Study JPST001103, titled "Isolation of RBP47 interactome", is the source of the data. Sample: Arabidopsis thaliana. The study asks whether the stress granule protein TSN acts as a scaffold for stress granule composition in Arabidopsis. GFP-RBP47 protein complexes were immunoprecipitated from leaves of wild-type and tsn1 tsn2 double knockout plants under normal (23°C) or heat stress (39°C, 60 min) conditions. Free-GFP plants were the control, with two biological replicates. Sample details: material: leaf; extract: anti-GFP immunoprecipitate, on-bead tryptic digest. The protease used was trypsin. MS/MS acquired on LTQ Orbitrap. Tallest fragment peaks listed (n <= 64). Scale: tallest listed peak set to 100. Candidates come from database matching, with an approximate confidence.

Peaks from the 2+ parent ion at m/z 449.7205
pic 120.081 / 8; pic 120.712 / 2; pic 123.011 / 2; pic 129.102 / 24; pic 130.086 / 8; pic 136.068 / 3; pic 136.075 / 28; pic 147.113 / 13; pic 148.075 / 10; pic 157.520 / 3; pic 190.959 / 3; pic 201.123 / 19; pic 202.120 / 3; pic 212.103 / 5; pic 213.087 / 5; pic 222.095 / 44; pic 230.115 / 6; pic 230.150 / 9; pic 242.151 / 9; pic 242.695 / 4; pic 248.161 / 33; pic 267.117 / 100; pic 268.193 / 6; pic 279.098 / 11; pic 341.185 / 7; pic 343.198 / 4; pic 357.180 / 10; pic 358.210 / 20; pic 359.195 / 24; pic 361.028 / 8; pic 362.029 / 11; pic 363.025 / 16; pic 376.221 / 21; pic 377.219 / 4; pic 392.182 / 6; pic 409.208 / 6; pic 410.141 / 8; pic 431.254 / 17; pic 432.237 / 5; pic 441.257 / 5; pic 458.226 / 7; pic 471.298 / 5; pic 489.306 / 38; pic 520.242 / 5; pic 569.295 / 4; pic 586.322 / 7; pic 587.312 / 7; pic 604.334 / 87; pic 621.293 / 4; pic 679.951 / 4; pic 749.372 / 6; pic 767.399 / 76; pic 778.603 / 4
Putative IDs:
1) MYDIQTK (high)
Cleavages seen: 6 of 6 | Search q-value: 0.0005
Labelled peaks:
- y1, 147.113
- y2, 248.161
- y3, 376.221
- y4, 489.306
- y5, 604.334
- y6, 767.399
- b3, 410.141
- y1-H2O, 129.102
- y1-NH3, 130.086
- y2-H2O, 230.150
- y3-H2O, 358.210
- y3-NH3, 359.195
- y4-H2O, 471.298
- y5-H2O, 586.322
- y5-NH3, 587.312
- a2, 267.117
- QT-CO internal, 202.120
- QT-H2O internal, 212.103
- QT internal, 230.115
- IQ internal, 242.151
- YD internal, 279.098
- IQT internal, 343.198
- DIQ internal, 357.180
- YDI internal, 392.182
- DIQT internal, 458.226
- YDIQ internal, 520.242
- Y immonium, 136.075